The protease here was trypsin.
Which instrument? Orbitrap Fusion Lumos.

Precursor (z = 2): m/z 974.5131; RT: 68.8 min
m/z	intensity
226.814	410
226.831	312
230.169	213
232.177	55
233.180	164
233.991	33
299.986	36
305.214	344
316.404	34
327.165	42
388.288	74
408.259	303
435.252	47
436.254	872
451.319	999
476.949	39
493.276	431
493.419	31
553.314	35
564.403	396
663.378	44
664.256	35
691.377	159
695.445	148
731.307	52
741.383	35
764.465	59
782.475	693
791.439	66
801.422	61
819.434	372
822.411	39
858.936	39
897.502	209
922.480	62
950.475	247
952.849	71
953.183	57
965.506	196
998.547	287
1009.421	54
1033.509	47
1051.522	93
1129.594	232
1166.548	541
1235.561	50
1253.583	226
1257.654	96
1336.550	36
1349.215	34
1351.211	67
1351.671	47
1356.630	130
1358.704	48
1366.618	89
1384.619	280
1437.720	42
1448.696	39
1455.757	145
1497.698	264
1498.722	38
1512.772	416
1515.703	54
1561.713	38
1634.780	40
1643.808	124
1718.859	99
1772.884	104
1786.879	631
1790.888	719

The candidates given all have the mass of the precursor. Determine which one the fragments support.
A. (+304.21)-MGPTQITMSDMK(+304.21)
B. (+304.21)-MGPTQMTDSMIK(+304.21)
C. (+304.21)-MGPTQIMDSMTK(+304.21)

B: (+304.21)-MGPTQMTDSMIK(+304.21). Ion types: b and y; matched: 11 for A, 21 for B and 11 for C.

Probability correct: 0.99
Labelled peaks: 305.214 is whole tag; 327.165 is internal-PTQ; 408.259 is a1; 436.254 is b1; 451.319 is y1; 493.276 is b2; 564.403 is y2; 663.378 is a4; 691.377 is b4; 695.445 is y3; 764.465 is y4-18; 782.475 is y4; 791.439 is a5; 801.422 is b5-18; 819.434 is b5; 897.502 is y5; 922.480 is a6; 950.475 is b6; 965.506 is precursor-18^2; 998.547 is y6; 1033.509 is b7-18; 1051.522 is b7; 1129.594 is y7; 1166.548 is b8; 1235.561 is b9-18; 1253.583 is b9; 1257.654 is y8; 1356.630 is a10; 1358.704 is y9; 1366.618 is b10-18; 1384.619 is b10; 1455.757 is y10; 1497.698 is b11; 1512.772 is y11